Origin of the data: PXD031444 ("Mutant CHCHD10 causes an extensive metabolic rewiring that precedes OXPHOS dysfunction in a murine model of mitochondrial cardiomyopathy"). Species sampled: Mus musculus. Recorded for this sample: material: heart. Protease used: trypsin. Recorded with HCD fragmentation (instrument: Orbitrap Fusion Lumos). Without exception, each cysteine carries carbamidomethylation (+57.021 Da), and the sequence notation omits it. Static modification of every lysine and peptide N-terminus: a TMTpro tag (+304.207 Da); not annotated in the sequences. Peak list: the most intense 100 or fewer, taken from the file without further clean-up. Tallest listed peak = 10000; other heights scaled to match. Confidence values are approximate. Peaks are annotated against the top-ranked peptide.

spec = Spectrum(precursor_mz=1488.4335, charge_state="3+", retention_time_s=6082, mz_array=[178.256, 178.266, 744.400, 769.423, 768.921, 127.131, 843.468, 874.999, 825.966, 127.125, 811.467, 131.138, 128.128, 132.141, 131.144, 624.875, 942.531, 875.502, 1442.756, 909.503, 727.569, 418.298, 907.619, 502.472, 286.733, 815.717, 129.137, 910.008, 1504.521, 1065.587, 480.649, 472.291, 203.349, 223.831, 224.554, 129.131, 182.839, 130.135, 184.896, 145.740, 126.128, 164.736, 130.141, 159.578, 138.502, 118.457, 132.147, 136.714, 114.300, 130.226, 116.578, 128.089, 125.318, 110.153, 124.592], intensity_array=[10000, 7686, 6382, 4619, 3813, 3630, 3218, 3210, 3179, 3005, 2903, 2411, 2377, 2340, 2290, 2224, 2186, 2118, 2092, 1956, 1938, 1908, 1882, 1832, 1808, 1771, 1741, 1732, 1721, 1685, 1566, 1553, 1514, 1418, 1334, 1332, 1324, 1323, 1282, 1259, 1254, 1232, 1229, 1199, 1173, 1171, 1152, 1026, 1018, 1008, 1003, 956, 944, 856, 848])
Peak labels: 472.291 y4 | 744.400 y8 | 843.468 y9 +V | 942.531 y10 +V | 1442.756 y15 | 418.298 b1 +L | 907.619 b3 +GK | 624.875 b6 2+ +PED | 768.921 b9 2+ +CAG | 874.999 b11 2+ +IV | 769.423 y16-H2O 2+ | 909.503 b12-H2O 2+ | 126.128 tag reporter | 127.125 tag reporter | 127.131 tag reporter | 128.128 tag reporter | 129.131 tag reporter | 129.137 tag reporter | 130.135 tag reporter | 130.141 tag reporter | 131.138 tag reporter | 131.144 tag reporter | 132.141 tag reporter | 132.147 tag reporter | 875.502 b11 2+ 13C | 910.008 b12-H2O 2+ 13C
Putative peptide: LGKPEDCAGIVSFLCSEDASYINGETVVVGGGTPSRL, fairly high
Modified residues: only the fixed ones; Calculated mass: 4462.2645 Da; Matched intensity: 53%; Source protein: Dehydrogenase/reductase SDR family member 4 (Dhrs4, Q99LB2); Residues: 243-279; Organism: Mus musculus